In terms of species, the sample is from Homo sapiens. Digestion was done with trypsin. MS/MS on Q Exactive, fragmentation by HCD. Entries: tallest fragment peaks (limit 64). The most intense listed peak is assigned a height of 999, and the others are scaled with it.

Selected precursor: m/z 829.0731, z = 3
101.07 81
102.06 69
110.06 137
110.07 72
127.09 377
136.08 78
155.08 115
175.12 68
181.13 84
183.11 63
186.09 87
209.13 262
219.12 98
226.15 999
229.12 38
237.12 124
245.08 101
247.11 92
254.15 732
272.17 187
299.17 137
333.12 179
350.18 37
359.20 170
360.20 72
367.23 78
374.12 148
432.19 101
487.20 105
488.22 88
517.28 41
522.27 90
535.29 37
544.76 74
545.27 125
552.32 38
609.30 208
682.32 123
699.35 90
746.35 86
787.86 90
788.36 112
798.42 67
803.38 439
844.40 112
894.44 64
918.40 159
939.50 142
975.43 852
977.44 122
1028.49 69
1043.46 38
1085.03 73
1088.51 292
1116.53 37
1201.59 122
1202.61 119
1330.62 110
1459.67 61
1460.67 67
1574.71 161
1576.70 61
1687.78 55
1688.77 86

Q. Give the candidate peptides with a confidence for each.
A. [+26.0157]-QVLGQM[+15.9949]VIDEELLGDGHSYSPR
Match confidence: highly likely

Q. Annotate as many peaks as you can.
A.
mz,ion
101.07,imm Q
102.06,imm E
110.07,imm H
127.09,a1
136.08,imm Y
155.08,b1
175.12,y1
186.09,GQ internal
219.12,M[+15.9949]V-CO internal
226.15,a2
229.12,ID internal
237.12,b2-NH3
245.08,DE internal
247.11,M[+15.9949]V internal
254.15,b2
272.17,y2
299.17,LGQ internal
333.12,GQM[+15.9949] internal
359.20,y3
367.23,b3
374.12,DEE internal
432.19,GQM[+15.9949]V internal
487.20,IDEE internal
488.22,y9++
522.27,y4
535.29,b5-NH3
544.76,y10++
552.32,b5
609.30,y5
682.32,b6-NH3
699.35,b6
746.35,y6
787.86,y14++
788.36,y14++ 13C
798.42,b7
803.38,y7
844.40,y15++
918.40,y8
975.43,y9
1088.51,y10
1116.53,y20++
1201.59,y11
1330.62,y12
1459.67,y13
1460.67,y13 13C
1574.71,y14
1687.78,y15
1688.77,y15 13C

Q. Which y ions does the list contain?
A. y1, y2, y3, y4, y5, y6, y7, y8, y9, y10, y11, y12, y13, y14, y15 and y20.

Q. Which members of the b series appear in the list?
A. b1, b2, b3, b5, b6 and b7.

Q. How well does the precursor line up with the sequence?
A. theoretical_mz=829.0724; error=+0.8 ppm.